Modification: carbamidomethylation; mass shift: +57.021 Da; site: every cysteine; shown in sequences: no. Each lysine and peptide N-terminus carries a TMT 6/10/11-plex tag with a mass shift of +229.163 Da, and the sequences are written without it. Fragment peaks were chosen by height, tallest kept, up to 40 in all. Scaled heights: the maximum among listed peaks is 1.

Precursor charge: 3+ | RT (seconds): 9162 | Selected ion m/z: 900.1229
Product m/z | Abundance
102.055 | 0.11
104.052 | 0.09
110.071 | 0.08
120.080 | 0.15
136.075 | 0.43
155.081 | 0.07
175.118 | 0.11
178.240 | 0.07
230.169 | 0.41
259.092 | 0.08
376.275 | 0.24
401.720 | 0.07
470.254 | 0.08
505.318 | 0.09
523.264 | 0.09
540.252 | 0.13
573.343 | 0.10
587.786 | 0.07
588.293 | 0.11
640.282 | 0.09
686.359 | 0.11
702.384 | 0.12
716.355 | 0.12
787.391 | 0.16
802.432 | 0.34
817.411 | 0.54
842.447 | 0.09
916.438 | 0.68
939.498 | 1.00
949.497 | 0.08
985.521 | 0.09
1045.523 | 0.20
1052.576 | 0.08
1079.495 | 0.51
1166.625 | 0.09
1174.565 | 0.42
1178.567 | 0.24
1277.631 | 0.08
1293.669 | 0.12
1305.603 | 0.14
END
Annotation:
| m/z | ion |
|---|---|
| 175.118 | y1 +R |
| 686.359 | y6 |
| 842.447 | y8 +GV |
| 939.498 | y9 +P |
| 470.254 | y9++ |
| 1052.576 | y10 +L |
| 1166.625 | y11 +N |
| 573.343 | b3 +ETI |
| 702.384 | b4 +E |
| 817.411 | b5 +D |
| 1045.523 | b7 +VE |
| 1174.565 | b8 +E |
| 1305.603 | b9 +M |
| 155.081 | PG internal |
| 259.092 | EE internal |
| 102.055 | imm. E |
| 104.052 | imm. M |
| 110.071 | imm. H |
| 230.169 | whole tag |
Proposed sequence: ETIEDVEEMLNNLPGVTSVHSR
Conf.: almost certain, 99%
Precursor mass error: -0.5 ppm
Explained intensity: 50%
Bonds covered: 12 of 21
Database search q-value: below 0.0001
Protein's organism: Felis catus
Precursor neutral mass: 2697.347 Da

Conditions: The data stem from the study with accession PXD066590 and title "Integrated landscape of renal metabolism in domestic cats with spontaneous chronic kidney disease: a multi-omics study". Species: Felis catus. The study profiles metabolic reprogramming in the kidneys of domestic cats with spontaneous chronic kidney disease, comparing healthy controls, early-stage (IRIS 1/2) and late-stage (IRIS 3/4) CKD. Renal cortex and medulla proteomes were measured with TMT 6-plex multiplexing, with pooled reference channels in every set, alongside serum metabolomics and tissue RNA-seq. Sample details: material: kidney cortex. enzyme=trypsin. These spectra were measured on Orbitrap Fusion Lumos.